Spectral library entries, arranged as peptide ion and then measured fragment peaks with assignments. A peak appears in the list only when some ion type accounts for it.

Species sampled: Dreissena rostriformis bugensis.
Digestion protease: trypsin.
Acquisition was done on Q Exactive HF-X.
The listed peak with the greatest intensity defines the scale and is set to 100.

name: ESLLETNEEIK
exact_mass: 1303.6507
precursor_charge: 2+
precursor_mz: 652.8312
mz: [102.055,129.102,130.086,147.113,173.129,189.087,199.072,201.123,215.139,217.082,243.133,260.198,312.155,330.167,389.242,474.183,632.326,733.372,844.403,862.413,975.499]
height: [12,45,20,33,13,15,39,12,13,30,16,19,47,19,13,19,18,76,28,100,58]
ann: ["a1","y1-H2O","y1-NH3","y1","internal SL-CO","a2","b2-H2O","internal SL","internal LE-CO","b2","internal LE","y2","b3-H2O","b3","y3","internal ETNE","y5","y6","y7-H2O","y7","y8"]
Match confidence: 99%